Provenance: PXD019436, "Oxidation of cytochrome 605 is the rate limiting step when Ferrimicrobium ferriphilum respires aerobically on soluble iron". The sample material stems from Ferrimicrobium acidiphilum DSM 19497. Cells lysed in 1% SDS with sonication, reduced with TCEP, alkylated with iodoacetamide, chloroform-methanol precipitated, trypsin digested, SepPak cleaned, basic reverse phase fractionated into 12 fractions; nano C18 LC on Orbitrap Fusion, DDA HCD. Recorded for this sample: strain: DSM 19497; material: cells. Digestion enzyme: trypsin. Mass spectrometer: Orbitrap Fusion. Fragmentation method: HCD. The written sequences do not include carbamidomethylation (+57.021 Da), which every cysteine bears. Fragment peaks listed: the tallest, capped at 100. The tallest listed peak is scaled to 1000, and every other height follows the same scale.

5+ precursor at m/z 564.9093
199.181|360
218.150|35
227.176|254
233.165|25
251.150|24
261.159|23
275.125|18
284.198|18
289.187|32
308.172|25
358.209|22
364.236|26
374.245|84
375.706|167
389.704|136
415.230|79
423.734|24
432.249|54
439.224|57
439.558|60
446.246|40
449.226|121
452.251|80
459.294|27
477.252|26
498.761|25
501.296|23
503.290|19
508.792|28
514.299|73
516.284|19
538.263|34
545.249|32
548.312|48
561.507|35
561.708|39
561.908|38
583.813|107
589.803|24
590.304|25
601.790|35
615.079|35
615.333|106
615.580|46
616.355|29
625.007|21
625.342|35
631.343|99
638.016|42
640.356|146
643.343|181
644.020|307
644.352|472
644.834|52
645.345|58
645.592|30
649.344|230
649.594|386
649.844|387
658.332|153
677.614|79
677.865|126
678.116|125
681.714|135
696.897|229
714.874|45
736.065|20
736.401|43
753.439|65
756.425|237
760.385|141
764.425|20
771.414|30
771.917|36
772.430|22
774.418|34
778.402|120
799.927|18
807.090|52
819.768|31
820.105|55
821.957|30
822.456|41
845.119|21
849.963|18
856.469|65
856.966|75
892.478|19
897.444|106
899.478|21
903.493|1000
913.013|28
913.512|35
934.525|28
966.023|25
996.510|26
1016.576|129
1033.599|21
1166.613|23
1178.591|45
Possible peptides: {"LLHHNYIGTEHILLGLVHEGDGIAAK": "99%"}
Monoisotopic mass: 2819.5082 Da
Precursor error: +0.7 ppm
Cleavages seen: 21 of 25
Species: Ferrimicrobium acidiphilum
Order not fixed by the main ion series: T9-E10, G20-D21, A25-K26
Explained peaks:
218.15	y2
289.19	y3
459.29	y5
631.34	y7
760.39	y8
897.44	y9
449.23	y9²⁺
996.51	y10
498.76	y10²⁺
1166.61	y12
583.81	y12²⁺
640.36	y13²⁺
696.90	y14²⁺
753.44	y15²⁺
548.31	y16³⁺
625.01	y18³⁺
644.02	y19³⁺
681.71	y20³⁺
736.07	y21³⁺
819.77	y23³⁺
227.18	b2
364.24	b3
501.30	b4
251.15	b4²⁺
615.33	b5
308.17	b5²⁺
778.40	b6
389.70	b6²⁺
446.25	b7²⁺
1178.59	b10
589.80	b10²⁺
658.33	b11²⁺
439.22	b11³⁺
714.87	b12²⁺
771.41	b13²⁺
856.47	b15²⁺
913.01	b16²⁺
807.09	b22³⁺
199.18	a2
561.51	precursor-NH3⁵⁺
284.20	internal-LLG
439.56	b11³⁺ 13C
561.71	precursor-NH3⁵⁺ 13C
561.91	precursor-NH3⁵⁺ 13C2
590.30	b10²⁺ 13C
625.34	y18³⁺ 13C
644.35	y19³⁺ 13C
736.40	y21³⁺ 13C
771.92	b13²⁺ 13C
820.11	y23³⁺ 13C
856.97	b15²⁺ 13C
913.51	b16²⁺ 13C
Probable second peptide in the scan: ILFIEVGPNK [z=2] - y3 358.21, b3 374.25, y4 415.23, y5 514.30, y6 643.34, y7 756.43, y8 903.49, y9 1016.58